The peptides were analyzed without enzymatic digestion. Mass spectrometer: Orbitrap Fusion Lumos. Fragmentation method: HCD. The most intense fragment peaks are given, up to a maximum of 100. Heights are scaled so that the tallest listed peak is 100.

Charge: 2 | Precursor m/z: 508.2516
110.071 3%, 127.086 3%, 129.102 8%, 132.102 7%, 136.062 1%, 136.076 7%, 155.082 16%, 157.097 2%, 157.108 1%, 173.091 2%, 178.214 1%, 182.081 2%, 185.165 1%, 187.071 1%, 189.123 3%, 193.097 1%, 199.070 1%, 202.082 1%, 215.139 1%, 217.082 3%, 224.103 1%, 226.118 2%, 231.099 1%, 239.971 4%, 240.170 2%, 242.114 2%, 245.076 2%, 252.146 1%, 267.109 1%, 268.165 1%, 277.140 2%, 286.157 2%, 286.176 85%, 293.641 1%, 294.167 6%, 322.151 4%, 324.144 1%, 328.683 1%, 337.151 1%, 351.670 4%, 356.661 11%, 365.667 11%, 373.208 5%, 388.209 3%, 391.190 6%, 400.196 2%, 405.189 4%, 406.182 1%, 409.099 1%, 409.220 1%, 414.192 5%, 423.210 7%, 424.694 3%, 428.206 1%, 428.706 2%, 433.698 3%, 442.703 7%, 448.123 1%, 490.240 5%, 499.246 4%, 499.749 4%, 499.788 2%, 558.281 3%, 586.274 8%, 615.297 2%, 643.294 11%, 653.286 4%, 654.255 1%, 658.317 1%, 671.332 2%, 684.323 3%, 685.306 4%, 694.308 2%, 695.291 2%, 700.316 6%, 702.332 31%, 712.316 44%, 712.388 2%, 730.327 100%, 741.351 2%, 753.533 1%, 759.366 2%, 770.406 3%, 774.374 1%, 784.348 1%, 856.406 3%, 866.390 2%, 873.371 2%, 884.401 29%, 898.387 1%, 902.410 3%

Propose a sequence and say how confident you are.
RHEYGSPGI (very strong, 99%)

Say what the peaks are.
132.10 y1, 189.12 y2, 286.18 y3, 373.21 y4, 294.17 b2, 423.21 b3, 586.27 b4, 293.64 b4(2+), 643.29 b5, 322.15 b5(2+), 730.33 b6, 365.67 b6(2+), 414.19 b7(2+), 884.40 b8, 442.70 b8(2+), 268.17 y3-H2O, 277.14 b2-NH3, 406.18 b3-NH3, 712.32 b6-H2O, 356.66 b6-H2O(2+), 405.19 b7-H2O(2+), 866.39 b8-H2O, 433.70 b8-H2O(2+), 558.28 a4, 615.30 a5, 702.33 a6, 856.41 a8, 499.25 p-H2O(2+), 127.09 int. PG-CO, 155.08 int. PG, 224.10 int. GSP-H2O, 242.11 int. GSP, 267.11 int. HE, 110.07 imm(H), 136.08 imm(Y), 499.75 p-H2O(2+) iso1

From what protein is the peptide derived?
Cytoplasmic FMR1-interacting protein 1 (CYFIP1, Q7L576), residues 964 to 972; number of other genes with the same peptide: 1.

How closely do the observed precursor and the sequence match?
Calculation gives m/z 508.2514, hence an error of +0.3 ppm.

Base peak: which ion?
The ion b6 accounts for m/z 730.327: the first 6 residues (RHEYGS), charge 1+.